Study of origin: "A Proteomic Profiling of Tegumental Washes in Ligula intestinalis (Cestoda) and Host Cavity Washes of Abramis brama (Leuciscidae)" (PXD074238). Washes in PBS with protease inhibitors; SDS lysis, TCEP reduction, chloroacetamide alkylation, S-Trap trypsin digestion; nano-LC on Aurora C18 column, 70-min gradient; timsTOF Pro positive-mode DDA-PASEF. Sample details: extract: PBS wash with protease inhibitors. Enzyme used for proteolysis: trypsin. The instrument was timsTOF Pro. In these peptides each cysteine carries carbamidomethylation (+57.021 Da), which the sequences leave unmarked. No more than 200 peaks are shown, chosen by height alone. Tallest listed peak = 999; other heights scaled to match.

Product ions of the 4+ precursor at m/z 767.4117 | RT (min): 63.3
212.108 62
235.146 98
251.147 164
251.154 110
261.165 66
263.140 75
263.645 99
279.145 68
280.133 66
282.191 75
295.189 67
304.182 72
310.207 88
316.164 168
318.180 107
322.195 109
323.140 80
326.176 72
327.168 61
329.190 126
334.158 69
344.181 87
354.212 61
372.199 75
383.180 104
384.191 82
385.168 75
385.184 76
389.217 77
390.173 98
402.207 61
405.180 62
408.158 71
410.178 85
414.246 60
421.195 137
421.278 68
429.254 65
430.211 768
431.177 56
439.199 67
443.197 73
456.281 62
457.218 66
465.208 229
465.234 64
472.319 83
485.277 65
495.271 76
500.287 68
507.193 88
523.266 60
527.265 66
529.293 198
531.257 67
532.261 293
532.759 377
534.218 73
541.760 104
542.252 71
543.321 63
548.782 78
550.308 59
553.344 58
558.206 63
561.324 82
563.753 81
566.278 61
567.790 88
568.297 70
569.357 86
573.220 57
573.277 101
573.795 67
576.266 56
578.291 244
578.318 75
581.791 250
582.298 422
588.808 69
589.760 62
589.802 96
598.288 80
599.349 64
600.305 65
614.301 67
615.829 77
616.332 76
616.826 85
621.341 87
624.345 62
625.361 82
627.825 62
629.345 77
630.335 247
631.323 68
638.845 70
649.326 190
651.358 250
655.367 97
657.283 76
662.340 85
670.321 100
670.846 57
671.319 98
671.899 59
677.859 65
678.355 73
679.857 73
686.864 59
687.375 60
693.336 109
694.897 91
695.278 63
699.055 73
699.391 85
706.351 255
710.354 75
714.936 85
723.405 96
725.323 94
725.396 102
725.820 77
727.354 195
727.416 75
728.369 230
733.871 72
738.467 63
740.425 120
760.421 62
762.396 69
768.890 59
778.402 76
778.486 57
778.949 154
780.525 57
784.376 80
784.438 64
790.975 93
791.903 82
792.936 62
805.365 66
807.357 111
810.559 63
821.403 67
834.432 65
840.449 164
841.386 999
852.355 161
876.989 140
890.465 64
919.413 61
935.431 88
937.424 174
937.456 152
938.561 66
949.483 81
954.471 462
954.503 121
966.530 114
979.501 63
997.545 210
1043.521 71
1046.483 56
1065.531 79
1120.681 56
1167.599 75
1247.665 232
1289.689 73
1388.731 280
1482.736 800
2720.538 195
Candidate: [+27.9949]-HIADLAGNKDVILPVPAFNVINGGSHAGNK [0.40]
Precursor neutral mass: 3065.618 Da
Ion assignments: 251.147 -> a2, 263.645 -> y5++, 279.145 -> b2, 316.164 -> b6-H2O++, 318.180 -> y3, 389.217 -> y4, 421.195 -> y9++, 456.281 -> int. KDVI, 465.208 -> b4, 527.265 -> y11++, 532.261 -> b10++, 532.759 -> b10++ 13C, 561.324 -> b16+++, 573.277 -> b11-NH3++, 578.291 -> b5, 581.791 -> b11++, 629.345 -> b12-H2O++, 631.323 -> b6-H2O, 649.326 -> b6, 670.321 -> y7, 678.355 -> a7, 693.336 -> y14++, 706.351 -> b7, 727.354 -> y8, 784.438 -> b15-NH3++, 792.936 -> b15++, 841.386 -> y9, 876.989 -> b17++, 937.456 -> y10-NH3, 954.471 -> y10, 1046.483 -> b10-NH3, 1167.599 -> y12, 1388.731 -> b13, 1482.736 -> y15